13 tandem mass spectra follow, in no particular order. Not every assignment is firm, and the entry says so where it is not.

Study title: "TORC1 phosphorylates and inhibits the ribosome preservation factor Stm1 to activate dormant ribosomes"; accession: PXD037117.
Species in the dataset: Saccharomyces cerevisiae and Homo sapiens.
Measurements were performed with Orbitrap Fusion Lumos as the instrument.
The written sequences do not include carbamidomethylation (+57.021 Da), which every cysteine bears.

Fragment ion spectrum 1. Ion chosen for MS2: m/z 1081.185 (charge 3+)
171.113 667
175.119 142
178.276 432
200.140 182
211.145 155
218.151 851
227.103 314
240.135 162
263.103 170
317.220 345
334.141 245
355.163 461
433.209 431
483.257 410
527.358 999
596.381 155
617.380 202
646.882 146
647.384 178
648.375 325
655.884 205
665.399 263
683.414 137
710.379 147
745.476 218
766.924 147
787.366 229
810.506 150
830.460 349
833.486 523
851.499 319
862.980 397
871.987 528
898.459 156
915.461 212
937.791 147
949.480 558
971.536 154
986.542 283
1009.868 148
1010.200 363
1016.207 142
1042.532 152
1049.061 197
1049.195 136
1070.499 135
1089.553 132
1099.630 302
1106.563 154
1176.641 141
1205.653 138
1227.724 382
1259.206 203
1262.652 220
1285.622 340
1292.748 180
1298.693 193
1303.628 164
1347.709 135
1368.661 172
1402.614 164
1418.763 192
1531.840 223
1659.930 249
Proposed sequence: VAFDPEQKPLHGVLKT[+79.9663]PTSS[+79.9663]PASS[+79.9663]PLVAK (70%); or VAFDPEQKPLHGVLKT[+79.9663]PTS[+79.9663]SPASS[+79.9663]PLVAK (15%); or VAFDPEQKPLHGVLKT[+79.9663]PT[+79.9663]SSPASS[+79.9663]PLVAK (5%)
These differ only in where the modification sits.
Matched peaks, taking the likeliest candidate: b2 = 171.113, y2-H2O = 200.140, internal-PL = 211.145, y2 = 218.151, internal-PE = 227.103, internal-FD = 263.103, y3 = 317.220, internal-AFD = 334.141, internal-PEQ = 355.163, b4 = 433.209, internal-PEQK = 483.257, y5 = 527.358, y6-H3PO4 = 596.381, internal-PLHGVL = 617.380, y7-H3PO4 = 683.414, b7 = 787.366, b15++ = 830.460, y9-H3PO4 = 851.499, b16-H3PO4++ = 871.987, b8 = 915.461, y9 = 949.480, b11 = 1262.652, y13-H3PO4 = 1303.628, b14 = 1531.840, b15 = 1659.930

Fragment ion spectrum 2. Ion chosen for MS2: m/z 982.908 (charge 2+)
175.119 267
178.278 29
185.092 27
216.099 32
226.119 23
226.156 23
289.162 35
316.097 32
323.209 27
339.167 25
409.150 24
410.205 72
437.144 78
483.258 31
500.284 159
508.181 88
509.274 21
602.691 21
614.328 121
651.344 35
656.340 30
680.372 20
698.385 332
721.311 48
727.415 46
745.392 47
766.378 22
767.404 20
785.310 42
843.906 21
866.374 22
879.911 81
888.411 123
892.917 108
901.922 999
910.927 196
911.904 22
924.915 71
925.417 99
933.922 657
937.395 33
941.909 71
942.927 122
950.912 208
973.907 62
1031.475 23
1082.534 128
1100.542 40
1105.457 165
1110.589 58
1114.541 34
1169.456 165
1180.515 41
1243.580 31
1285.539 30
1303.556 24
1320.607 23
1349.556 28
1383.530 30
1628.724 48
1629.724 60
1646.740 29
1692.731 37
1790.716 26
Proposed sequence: unidentified

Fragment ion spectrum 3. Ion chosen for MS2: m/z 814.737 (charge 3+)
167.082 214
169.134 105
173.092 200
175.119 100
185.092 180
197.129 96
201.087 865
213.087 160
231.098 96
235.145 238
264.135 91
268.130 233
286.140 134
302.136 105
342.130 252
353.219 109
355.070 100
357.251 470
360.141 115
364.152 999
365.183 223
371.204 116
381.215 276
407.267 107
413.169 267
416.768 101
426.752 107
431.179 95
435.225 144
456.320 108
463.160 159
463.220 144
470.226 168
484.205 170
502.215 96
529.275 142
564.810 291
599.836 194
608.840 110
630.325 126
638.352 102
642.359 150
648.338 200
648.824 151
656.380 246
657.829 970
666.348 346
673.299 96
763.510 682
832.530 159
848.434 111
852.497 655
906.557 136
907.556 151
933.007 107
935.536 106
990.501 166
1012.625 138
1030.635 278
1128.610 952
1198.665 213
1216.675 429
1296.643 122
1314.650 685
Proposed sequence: unidentified

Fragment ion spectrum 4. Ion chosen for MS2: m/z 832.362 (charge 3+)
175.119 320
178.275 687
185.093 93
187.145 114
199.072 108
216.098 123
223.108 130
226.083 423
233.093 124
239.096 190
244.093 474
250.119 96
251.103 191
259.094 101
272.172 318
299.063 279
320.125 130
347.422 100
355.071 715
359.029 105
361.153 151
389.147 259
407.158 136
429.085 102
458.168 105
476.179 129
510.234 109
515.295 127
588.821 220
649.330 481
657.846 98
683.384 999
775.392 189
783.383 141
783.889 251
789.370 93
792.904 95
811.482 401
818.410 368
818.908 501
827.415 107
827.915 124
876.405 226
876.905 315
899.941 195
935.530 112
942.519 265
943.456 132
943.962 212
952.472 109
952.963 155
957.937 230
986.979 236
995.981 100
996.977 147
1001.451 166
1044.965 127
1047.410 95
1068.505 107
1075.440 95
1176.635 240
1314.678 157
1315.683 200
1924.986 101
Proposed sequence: ENYSSYSSFSS[+79.9663]PHMKPAPVGSR (75%); or ENYSSYSSFS[+79.9663]SPHMKPAPVGSR (15%)
These differ only in where the modification sits.
Matched peaks, taking the likeliest candidate: y1 = 175.119, a2 = 216.098, internal-YS-CO = 223.108, b2-H2O = 226.083, internal-YS-H2O = 233.093, b2 = 244.093, internal-YS = 251.103, b3-H2O = 389.147, b3 = 407.158, b4-H2O = 476.179, y5 = 515.295, y11++ = 588.821, y7 = 683.384, y14++ = 789.370, y8 = 811.482, y16-H3PO4++ = 827.415, y16-H3PO4++ M+1 = 827.915, y16++ = 876.405, y16++ M+1 = 876.905, y9 = 942.519, y17++ = 957.937, y19-H3PO4++ = 995.981, y18++ = 1001.451, y19++ = 1044.965, b9-H2O = 1047.410, y11 = 1176.635

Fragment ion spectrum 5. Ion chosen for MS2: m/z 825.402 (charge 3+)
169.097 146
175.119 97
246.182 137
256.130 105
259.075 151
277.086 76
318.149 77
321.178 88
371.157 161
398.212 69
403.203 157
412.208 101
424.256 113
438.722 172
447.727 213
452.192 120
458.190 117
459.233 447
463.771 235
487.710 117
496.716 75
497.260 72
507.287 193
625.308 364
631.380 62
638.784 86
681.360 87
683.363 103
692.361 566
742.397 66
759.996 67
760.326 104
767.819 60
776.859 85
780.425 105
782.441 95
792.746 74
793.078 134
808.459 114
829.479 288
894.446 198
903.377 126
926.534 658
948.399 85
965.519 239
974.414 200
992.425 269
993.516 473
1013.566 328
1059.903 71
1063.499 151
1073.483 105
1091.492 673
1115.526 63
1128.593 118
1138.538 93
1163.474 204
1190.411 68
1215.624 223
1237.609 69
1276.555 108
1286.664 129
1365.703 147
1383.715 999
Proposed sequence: RSSQPS[+79.9663]PTAVPASDSPPTKQEVK (98%)
PTMs: phosphorylation on S6
Chemical formula: C101H169N30O40P
Bonds covered: 11 of 22
Matched peaks: internal-PA = 169.097, y2 = 246.182, internal-PAS = 256.130, internal-PASD = 371.157, b8-H3PO4++ = 412.208, internal-PPTK = 424.256, b9-H3PO4++ = 447.727, b8-H2O++ = 452.192, internal-PASDS = 458.190, b4 = 459.233, y8++ = 463.771, b9-H2O++ = 487.710, b9++ = 496.716, b10-H3PO4++ = 497.260, y9++ = 507.287, b6-H3PO4 = 625.308, y5 = 631.380, internal-PPTKQE = 681.360, y13-H2O++ = 683.363, y13++ = 692.361, p-H3PO4+++ = 792.746, p-H3PO4+++ M+1 = 793.078, y7 = 829.479, b9-H3PO4 = 894.446, b8-H2O = 903.377, y8 = 926.534, b9-H2O = 974.414, b9 = 992.425, b10-H3PO4 = 993.516, y9 = 1013.566, a10 = 1063.499, b10-H2O = 1073.483, b10 = 1091.492, y10 = 1128.593, y11 = 1215.624, p++ = 1237.609, y12 = 1286.664, y13-H2O = 1365.703, y13 = 1383.715

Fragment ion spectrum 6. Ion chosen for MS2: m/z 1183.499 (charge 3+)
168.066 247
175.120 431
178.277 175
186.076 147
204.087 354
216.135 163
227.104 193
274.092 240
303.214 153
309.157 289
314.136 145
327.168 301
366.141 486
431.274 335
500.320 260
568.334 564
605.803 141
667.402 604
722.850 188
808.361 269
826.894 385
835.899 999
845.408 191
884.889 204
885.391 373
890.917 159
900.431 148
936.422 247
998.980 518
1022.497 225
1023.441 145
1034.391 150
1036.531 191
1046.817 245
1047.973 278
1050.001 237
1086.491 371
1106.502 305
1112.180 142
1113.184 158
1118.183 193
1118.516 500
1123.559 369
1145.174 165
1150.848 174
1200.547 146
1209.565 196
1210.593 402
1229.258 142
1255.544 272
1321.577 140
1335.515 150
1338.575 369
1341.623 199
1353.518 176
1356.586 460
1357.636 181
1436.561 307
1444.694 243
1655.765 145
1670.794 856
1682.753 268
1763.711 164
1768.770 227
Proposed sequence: TNSDS[+79.9663]ALHQSTMTPTQPESFSSGS[+79.9663]QDVHQKR (35%); or TNS[+79.9663]DSALHQSTMTPTQPESFSSGS[+79.9663]QDVHQKR (30%); or T[+79.9663]NSDSALHQSTMTPTQPESFSSGS[+79.9663]QDVHQKR (20%)
These differ only in where the modification sits.
Matched peaks, taking the likeliest candidate: y1 = 175.120, internal-PE = 227.104, y2 = 303.214, internal-PTQ-H2O = 309.157, internal-PES = 314.136, internal-PTQ = 327.168, y3 = 431.274, y4 = 568.334, y11-H3PO4++ = 605.803, y5 = 667.402, y13-H3PO4++ = 722.850, b8-H3PO4 = 808.361, y15-H3PO4++ = 835.899, y15++ = 884.889, y15++ M+1 = 885.391, b9-H3PO4 = 936.422, y18-H3PO4++ = 998.980, b10-H3PO4 = 1023.441, b9 = 1034.391, y9-H3PO4 = 1036.531, y18++ = 1047.973, y10-H3PO4 = 1123.559, p-H3PO4+++ = 1150.848, y11-H3PO4 = 1210.593, b12-H3PO4 = 1255.544, b12-H2O = 1335.515, y24-H3PO4++ = 1341.623, b12 = 1353.518, b13-H3PO4 = 1356.586, b13-H2O = 1436.561, y13-H3PO4 = 1444.694, y15-H3PO4 = 1670.794, b16-H3PO4 = 1682.753, b16-NH3 = 1763.711, y15 = 1768.770

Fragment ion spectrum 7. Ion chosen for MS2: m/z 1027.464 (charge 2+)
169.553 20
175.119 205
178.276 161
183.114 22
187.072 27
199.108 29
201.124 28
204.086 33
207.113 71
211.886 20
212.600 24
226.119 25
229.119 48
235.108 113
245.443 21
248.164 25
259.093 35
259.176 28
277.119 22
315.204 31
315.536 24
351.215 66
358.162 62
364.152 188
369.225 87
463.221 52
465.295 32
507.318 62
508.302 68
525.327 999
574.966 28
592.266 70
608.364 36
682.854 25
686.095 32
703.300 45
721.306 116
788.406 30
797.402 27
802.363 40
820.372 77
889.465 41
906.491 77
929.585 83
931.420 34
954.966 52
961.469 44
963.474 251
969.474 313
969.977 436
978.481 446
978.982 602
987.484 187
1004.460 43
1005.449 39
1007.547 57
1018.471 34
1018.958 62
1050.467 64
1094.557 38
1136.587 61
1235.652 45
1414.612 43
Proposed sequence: SFEVEEVETPNST[+79.9663]PPRR (90%); or SFEVEEVETPNS[+79.9663]TPPRR (10%)
These differ only in where the modification sits.
PTMs: phosphorylation on T13
Chemical formula: C84H133N24O34P
Bonds covered: 9 of 16
Matched peaks, taking the likeliest candidate: y1 = 175.119, internal-TP = 199.108, internal-EV-CO = 201.124, a2 = 207.113, internal-EV = 229.119, b2 = 235.108, internal-EE = 259.093, internal-FE = 277.119, internal-PPR = 351.215, internal-EVE = 358.162, b3 = 364.152, b4 = 463.221, y4-H2O = 507.318, y4-NH3 = 508.302, y4 = 525.327, b5 = 592.266, y5-H3PO4 = 608.364, y12-H3PO4++ = 682.854, b6-H2O = 703.300, b6 = 721.306, b7-H2O = 802.363, b7 = 820.372, y8-H3PO4 = 906.491, p-H3PO4++ = 978.481, p-H3PO4++ M+1 = 978.982, y8 = 1004.460, y8 M+1 = 1005.449, y9-H3PO4 = 1007.547, p-H2O++ = 1018.471, p-NH3++ = 1018.958, b9 = 1050.467, y10-H3PO4 = 1136.587, y11-H3PO4 = 1235.652

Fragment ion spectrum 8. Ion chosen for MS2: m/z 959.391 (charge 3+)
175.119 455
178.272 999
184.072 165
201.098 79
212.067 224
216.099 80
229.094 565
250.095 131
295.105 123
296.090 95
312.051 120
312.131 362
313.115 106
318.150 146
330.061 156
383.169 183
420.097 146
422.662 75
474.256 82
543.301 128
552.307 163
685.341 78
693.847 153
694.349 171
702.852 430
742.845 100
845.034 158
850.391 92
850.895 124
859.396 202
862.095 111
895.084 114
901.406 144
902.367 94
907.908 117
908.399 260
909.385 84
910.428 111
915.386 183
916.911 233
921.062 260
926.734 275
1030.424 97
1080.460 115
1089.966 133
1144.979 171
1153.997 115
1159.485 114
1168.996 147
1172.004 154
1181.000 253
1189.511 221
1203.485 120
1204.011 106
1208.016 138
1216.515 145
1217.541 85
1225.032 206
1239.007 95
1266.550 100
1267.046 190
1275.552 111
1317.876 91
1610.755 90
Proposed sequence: no reliable match

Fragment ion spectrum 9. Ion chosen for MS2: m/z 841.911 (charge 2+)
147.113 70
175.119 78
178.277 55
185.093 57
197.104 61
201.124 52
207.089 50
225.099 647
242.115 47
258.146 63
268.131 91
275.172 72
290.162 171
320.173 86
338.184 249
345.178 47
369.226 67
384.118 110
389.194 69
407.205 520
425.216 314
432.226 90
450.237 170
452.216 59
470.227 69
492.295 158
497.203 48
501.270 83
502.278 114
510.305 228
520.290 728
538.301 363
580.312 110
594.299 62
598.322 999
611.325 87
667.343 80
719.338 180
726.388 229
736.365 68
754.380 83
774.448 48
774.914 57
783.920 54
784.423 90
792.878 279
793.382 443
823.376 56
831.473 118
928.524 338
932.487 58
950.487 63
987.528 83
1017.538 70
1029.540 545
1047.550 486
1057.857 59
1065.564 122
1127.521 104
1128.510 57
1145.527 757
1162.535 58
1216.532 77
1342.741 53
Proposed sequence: HSLSIPPVSS[+79.9663]PPEQK (85%); or HSLSIPPVS[+79.9663]SPPEQK (10%)
These differ only in where the modification sits.
PTMs: phosphorylation on S10
Chemical formula: C71H116N19O26P
Bonds covered: 9 of 14
Matched peaks, taking the likeliest candidate: y1 = 147.113, a2 = 197.104, internal-SL = 201.124, b2-H2O = 207.089, b2 = 225.099, y2-NH3 = 258.146, y2 = 275.172, b3-H2O = 320.173, b3 = 338.184, b4-H2O = 407.205, b4 = 425.216, internal-PPEQ = 452.216, y4 = 501.270, a5 = 510.305, b5-H2O = 520.290, b5 = 538.301, y5-H2O = 580.312, y5 = 598.322, y6-H3PO4 = 667.343, y7-H3PO4 = 754.380, b8 = 831.473, b10-H3PO4 = 987.528, y10-H3PO4 = 1047.550, y10-H2O = 1127.521, y10-NH3 = 1128.510, y10 = 1145.527

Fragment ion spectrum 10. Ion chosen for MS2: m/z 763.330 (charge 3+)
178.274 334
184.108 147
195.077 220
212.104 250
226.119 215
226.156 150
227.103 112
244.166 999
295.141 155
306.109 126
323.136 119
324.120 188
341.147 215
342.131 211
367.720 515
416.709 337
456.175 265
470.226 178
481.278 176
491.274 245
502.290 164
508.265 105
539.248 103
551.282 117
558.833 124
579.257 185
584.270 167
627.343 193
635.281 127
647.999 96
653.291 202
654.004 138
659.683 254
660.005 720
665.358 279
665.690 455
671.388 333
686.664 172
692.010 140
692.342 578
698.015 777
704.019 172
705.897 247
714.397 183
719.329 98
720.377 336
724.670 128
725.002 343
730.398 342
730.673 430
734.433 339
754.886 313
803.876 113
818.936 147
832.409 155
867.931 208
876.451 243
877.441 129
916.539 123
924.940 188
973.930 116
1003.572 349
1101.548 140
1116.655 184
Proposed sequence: NPEDKS[+79.9663]PQLSLS[+79.9663]PRPAS[+79.9663]PK (95%)
PTMs: phosphorylation on S6, phosphorylation on S12 and phosphorylation on S17
Chemical formula: C88H149N26O39P3
Bonds covered: 7 of 18
Matched peaks: a2 = 184.108, b2-NH3 = 195.077, b2 = 212.104, y2-H2O = 226.156, y2 = 244.166, b3-H2O = 323.136, b3-NH3 = 324.120, b3 = 341.147, internal-PED = 342.131, y7-H3PO4++ = 367.720, y7++ = 416.709, b4 = 456.175, internal-PEDK = 470.226, y5-H3PO4 = 481.278, y10-H3PO4++ = 551.282, y5 = 579.257, b5 = 584.270, b6-H3PO4 = 653.291, y13-H3PO4++ = 720.377, p-H3PO4+++ = 730.673, y7-H3PO4 = 734.433, y14-H3PO4++ = 803.876, y7 = 832.409, y15-H3PO4++ = 867.931, b17-H3PO4++ = 973.930, y10-H3PO4 = 1101.548

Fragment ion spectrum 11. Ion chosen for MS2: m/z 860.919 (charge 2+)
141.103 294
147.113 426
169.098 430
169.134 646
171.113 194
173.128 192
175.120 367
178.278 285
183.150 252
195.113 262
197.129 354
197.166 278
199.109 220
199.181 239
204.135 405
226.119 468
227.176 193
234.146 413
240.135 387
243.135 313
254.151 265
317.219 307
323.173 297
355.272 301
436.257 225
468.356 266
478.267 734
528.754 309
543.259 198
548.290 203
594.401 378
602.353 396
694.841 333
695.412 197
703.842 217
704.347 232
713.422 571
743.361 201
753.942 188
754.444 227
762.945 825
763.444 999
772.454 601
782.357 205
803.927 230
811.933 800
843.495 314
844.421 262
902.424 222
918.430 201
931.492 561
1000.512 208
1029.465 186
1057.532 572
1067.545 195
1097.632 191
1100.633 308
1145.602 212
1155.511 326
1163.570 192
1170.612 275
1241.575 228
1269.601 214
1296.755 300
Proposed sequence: no confident match

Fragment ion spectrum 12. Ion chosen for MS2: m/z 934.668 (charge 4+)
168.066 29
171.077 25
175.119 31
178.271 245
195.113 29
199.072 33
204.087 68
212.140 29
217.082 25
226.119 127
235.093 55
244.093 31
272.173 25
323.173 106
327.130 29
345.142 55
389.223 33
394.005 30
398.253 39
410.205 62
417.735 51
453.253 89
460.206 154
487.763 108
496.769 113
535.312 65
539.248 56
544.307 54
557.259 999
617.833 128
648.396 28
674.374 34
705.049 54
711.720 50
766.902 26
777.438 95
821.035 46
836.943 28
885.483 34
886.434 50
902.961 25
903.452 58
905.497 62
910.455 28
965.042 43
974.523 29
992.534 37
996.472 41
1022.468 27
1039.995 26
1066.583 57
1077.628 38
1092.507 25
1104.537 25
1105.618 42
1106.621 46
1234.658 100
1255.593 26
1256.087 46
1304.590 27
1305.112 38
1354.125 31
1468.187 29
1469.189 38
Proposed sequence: RQLHLEGASLELSDDDT[+79.9663]ESKTSDVNETQPPQSE (50%); or RQLHLEGASLELSDDDTES[+79.9663]KTSDVNETQPPQSE (20%); or RQLHLEGASLELS[+79.9663]DDDTESKTSDVNETQPPQSE (15%); or RQLHLEGASLELSDDDTESKTS[+79.9663]DVNETQPPQSE (5%)
These differ only in where the modification sits.
Matched peaks, taking the likeliest candidate: internal-PP = 195.113, y2-H2O = 217.082, internal-QP = 226.119, y2 = 235.093, internal-NE = 244.093, internal-QPP = 323.173, y3-H2O = 345.142, b6++ = 389.223, b3 = 398.253, internal-PPQS = 410.205, b7++ = 417.735, b8++ = 453.253, y4 = 460.206, b9-H2O++ = 487.763, b9++ = 496.769, b4 = 535.312, y5-H2O = 539.248, b10-H2O++ = 544.307, y5 = 557.259, b11++ = 617.833, b5 = 648.396, b12++ = 674.374, b6 = 777.438, b8 = 905.497, b9-H2O = 974.523, b9 = 992.534, b18-H3PO4++ = 996.472, b19-H3PO4++ = 1039.995, a10 = 1077.628, b10 = 1105.618, b10 M+1 = 1106.621, b11 = 1234.658, b23-H3PO4++ = 1255.593, b23-H3PO4++ M+1 = 1256.087, b23++ = 1304.590, b23++ M+1 = 1305.112, b24++ = 1354.125

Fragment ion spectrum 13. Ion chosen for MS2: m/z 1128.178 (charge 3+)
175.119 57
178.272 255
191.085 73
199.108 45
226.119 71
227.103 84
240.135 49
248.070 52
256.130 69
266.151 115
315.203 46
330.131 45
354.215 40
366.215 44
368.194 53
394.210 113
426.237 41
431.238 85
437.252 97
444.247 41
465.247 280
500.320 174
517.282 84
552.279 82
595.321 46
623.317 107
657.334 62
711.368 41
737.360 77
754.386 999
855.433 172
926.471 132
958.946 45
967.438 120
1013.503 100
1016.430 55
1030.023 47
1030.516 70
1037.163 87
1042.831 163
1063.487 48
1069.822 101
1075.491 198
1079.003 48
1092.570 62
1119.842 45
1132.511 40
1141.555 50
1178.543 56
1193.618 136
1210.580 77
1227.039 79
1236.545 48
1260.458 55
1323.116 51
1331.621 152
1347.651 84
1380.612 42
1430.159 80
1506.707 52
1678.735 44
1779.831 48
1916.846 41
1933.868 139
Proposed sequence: SAPPAGAAPSTLSAATPGTSEDHS[+79.9663]QSATPPEQQR (95%)
PTMs: phosphorylation on S24
Chemical formula: C136H217N42O57P
Bonds covered: 13 of 33
Matched peaks: y1 = 175.119, internal-TP = 199.108, internal-PAG = 226.119, internal-PE = 227.103, internal-AAP = 240.135, b3 = 256.130, internal-APP = 266.151, internal-PAGAA = 368.194, internal-PPAGA = 394.210, y3 = 431.238, internal-PPAGAA = 465.247, b7 = 552.279, a8 = 595.321, b8 = 623.317, y5 = 657.334, y6-NH3 = 737.360, y6 = 754.386, y7 = 855.433, y8 = 926.471, y18-H3PO4++ = 967.438, y9 = 1013.503, y18++ = 1016.430, y32+++ = 1075.491, y22-H3PO4++ = 1132.511, y10 = 1141.555, y11-H3PO4 = 1210.580, y26-H3PO4++ = 1331.621, y12-H3PO4 = 1347.651, y26++ = 1380.612, y15-H3PO4 = 1678.735, y18-H3PO4 = 1933.868